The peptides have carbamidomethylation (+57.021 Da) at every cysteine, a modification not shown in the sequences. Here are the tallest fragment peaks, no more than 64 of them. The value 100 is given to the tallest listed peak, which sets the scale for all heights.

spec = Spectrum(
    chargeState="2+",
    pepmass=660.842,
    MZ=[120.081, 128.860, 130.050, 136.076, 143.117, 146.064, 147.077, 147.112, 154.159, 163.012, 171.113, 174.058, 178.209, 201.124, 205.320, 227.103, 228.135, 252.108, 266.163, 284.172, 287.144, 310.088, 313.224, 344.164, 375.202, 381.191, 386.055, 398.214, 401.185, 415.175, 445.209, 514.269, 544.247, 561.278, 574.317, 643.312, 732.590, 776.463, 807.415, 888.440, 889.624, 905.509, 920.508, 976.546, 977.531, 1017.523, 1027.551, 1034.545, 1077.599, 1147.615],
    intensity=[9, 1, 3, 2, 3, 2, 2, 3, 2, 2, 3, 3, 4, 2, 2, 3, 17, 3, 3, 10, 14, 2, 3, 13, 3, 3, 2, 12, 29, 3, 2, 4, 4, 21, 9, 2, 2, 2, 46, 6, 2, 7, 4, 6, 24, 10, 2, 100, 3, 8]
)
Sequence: (+42.01)-MIGGLFVYNHK
Match confidence: near certain
Other candidates: none
Mods: acetylation on the N-terminus
Elemental formula: C62H93N15O15S
Theoretical neutral mass: 1319.6696 Da
Matched intensity: 78%
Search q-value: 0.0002
Protein match: AP-2 complex subunit mu (LOC118268893, A0A2H1WBL6)
Residues: 1-11
Precursor neutral mass: 1319.669 Da
Matched peaks:
y1	147.112
y2	284.172
y3	398.214
y4	561.278
y6	807.415
y9	1034.545
y10	1147.615
y10²⁺	574.317
b1	174.058
b2	287.144
b3	344.164
b4	401.185
b5	514.269
y2-H2O	266.163
y3-NH3	381.191
y4-NH3	544.247
y9-NH3	1017.523
a1	146.064
IG-CO internal	143.117
IG internal	171.113
IGG internal	228.135
NH internal	252.108
GGLF internal	375.202
YNH internal	415.175
immonium F	120.081
immonium Y	136.076

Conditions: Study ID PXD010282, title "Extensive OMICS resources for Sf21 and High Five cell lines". Organisms in this study: Spodoptera frugiperda and Trichoplusia ni. Recorded for this sample: strain: High Five; material: cells; extract: tryptic peptides, high pH reversed-phase prefractionated; method: MaxQuant Andromeda peak list, HCD FTMS. Digest: trypsin. Fragment peaks have been charge-reduced to 1+ wherever their charge could be determined.